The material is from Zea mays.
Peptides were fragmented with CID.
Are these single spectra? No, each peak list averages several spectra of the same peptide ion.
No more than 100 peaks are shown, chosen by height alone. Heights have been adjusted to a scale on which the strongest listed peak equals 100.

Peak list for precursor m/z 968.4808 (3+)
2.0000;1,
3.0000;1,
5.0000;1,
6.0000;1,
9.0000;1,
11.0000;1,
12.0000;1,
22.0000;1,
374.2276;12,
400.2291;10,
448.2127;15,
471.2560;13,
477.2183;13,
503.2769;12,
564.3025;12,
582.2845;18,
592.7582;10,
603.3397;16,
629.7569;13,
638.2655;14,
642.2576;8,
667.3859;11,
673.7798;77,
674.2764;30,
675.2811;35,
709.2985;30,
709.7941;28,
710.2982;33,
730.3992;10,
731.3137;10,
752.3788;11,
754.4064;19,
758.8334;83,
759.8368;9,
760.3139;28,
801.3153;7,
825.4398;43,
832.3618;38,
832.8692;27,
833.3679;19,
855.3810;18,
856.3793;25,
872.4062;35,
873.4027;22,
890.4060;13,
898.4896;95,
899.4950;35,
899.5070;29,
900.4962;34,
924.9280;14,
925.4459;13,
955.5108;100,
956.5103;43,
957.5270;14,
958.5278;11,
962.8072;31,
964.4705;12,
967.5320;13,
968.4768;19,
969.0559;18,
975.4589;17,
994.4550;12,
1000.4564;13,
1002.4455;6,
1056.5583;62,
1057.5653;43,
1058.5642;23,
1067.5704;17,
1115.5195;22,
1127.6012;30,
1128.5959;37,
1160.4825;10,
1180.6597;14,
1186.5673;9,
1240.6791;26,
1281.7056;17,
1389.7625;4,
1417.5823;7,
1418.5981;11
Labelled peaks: 374.2276 (y3), 503.2769 (y4), 564.3025 (y11++), 730.3992 (y6), 872.4062 (b9), 873.4027 (b9 isotope), 898.4896 (y8), 899.4950 (y8 isotope), 899.5070 (y8 isotope), 900.4962 (y8 2nd isotope), 955.5108 (y9), 956.5103 (y9 isotope), 957.5270 (y9 2nd isotope), 958.5278 (y9 3rd isotope), 962.8072 (prec-NH3+++), 968.4768 (prec+++), 1000.4564 (b11), 1056.5583 (y10), 1057.5653 (y10 isotope), 1058.5642 (y10 2nd isotope), 1127.6012 (y11), 1128.5959 (y11 isotope), 1160.4825 (b12), 1240.6791 (y12), 1417.5823 (b15), 1418.5981 (b15 isotope)
Putative IDs:
1. LGSM[Oxidation]APDALGAC[Carbamidomethyl]DAAVFLATGPAQVEQVK, fairly confident
Elemental formula: C125H203N33O42S2; Order taken from the database: L1-L9, G10-A11, D13-A15, V16-F17, P22-A23, Q24-V25, Q27-K29